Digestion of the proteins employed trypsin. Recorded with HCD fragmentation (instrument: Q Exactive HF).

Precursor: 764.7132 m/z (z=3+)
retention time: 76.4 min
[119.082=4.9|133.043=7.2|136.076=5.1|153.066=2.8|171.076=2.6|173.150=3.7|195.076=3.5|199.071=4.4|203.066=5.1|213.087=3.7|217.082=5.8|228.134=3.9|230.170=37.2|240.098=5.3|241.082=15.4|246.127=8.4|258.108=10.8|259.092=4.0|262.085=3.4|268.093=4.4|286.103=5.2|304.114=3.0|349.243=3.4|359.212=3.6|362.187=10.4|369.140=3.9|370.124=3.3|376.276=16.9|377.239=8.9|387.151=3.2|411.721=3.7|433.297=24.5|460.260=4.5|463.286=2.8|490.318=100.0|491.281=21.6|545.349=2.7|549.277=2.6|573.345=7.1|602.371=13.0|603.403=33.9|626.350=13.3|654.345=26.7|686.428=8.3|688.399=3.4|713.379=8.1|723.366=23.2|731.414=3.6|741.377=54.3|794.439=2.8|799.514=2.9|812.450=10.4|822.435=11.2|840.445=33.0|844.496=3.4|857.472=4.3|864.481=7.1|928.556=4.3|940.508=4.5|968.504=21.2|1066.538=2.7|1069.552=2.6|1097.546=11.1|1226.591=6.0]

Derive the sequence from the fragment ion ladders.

The precursor's neutral mass is 2291.118 Da, given m/z 764.7132 and charge 3+.

With water plus a proton (19.018) as the starting point, the y ladder from the C-terminus reads:
y1 376.276: +357.258 = K(+229.16)
y2 433.297: +57.021 = G
y3 490.318: +57.021 = G
y4 603.403: +113.085 = L/I
y6 864.481: +261.078 = a gap consistent with C(+57.02) + T, or M(+15.99) + N
y8 1066.538: +202.057 = a gap consistent with D + S
Spacing between the final y ion and MH+: 1225.59 = unidentified residues

The b ions, taken from the N-terminus, build up from a proton (1.007):
b1 377.239: +376.232 = F with the terminal +229.16
b2 491.281: +114.042 = N
b3 654.345: +163.064 = Y
b4 741.377: +87.032 = S
b5 840.445: +99.068 = V
b6 968.504: +128.059 = Q
b7 1097.546: +129.042 = E
b8 1226.591: +129.045 = E

These steps get as far as (+229.16)-FNYSVQEE<gap 202.057><gap 261.078>LGGK(+229.16), leaving the gaps open. Each L may be isoleucine.

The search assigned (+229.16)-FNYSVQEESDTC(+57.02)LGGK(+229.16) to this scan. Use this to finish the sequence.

Gap 202.057 -> SD (202.059)
Gap 261.078 -> TC(+57.02) (261.078)
Peptide mass: 2291.115 Da (calculated).

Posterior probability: 99%
Ion assignments:
  133.04 imm C(cam)
  136.08 imm Y
  199.07 internal ES-H2O
  203.07 internal SD
  217.08 internal ES
  228.13 internal VQ
  230.17 tag ion
  240.10 internal QE-H2O
  241.08 internal EE-H2O
  258.11 internal QE
  259.09 internal EE
  262.09 internal TC(+57.02)
  286.10 internal SDT-H2O
  304.11 internal SDT
  349.24 a1
  369.14 internal QEE-H2O
  376.28 y1
  377.24 b1
  387.15 internal QEE
  433.30 y2
  463.29 a2
  490.32 y3
  491.28 b2
  603.40 y4
  626.35 a3
  654.35 b3
  713.38 a4
  723.37 b4-H2O
  741.38 b4
  812.45 a5
  822.44 b5-H2O
  840.45 b5
  864.48 y6
  940.51 a6
  968.50 b6
  1066.54 y8
  1069.55 a7
  1097.55 b7
  1226.59 b8
Probable co-eluting peptide: (+229.16)-ETLIIEPEK(+229.16)/2 at m/z 765.46, with b2 460.26, b3 573.35, y3 602.37, b4 686.43, y4 731.41, b5 799.51, y5 844.50, b6 928.56